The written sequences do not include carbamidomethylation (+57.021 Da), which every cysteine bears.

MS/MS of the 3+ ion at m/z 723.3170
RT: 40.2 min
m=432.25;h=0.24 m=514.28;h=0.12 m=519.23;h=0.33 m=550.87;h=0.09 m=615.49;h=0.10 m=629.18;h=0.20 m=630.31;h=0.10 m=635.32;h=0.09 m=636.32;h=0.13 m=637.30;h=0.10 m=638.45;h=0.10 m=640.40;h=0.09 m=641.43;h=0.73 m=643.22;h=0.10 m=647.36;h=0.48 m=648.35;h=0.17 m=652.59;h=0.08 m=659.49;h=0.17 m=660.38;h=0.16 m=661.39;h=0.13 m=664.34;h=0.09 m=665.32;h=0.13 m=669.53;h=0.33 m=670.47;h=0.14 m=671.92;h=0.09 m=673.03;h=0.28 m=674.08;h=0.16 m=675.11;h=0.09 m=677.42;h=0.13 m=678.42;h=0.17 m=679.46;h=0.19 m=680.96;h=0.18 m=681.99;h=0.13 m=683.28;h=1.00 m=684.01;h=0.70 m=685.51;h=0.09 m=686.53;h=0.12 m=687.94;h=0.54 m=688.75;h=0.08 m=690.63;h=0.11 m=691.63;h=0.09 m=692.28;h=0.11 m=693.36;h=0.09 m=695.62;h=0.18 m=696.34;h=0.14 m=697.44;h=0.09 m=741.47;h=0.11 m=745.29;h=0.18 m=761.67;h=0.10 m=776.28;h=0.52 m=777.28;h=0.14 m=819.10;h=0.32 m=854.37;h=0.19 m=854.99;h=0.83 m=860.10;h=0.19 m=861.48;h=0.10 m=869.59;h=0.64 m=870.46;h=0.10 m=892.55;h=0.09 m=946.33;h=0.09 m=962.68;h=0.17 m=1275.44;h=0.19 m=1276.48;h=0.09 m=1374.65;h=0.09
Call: EDGETFERVDDVEQSGAER
Estimated confidence: 0.99
Alternative assignments: none
Modified residues: none
Monoisotopic mass: 2166.9301 Da
Matched intensity: 31%
Bonds covered: 9 of 18
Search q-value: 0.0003
Peaks accounted for: {"432.25": "y4", "519.23": "y5", "647.36": "y6", "776.28": "y7", "680.96": "y12^2", "745.29": "y13^2", "819.10": "y14^2", "869.59": "y15^2", "962.68": "y17^2", "761.67": "b13^2", "638.45": "b11-18^2", "1374.65": "b12-18", "687.94": "b12-18^2", "648.35": "y6+i", "777.28": "y7+i"}

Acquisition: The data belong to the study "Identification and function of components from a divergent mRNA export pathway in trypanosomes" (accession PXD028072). Organism(s): Trypanosoma cruzi Dm28c. Conditions of this sample: strain: Dm28c; genotype: wild type. The enzyme used for digestion was trypsin. The mass spectrometer used for acquisition was LTQ Orbitrap XL ETD. MS2 resolution: low (0.5 m/z tolerance).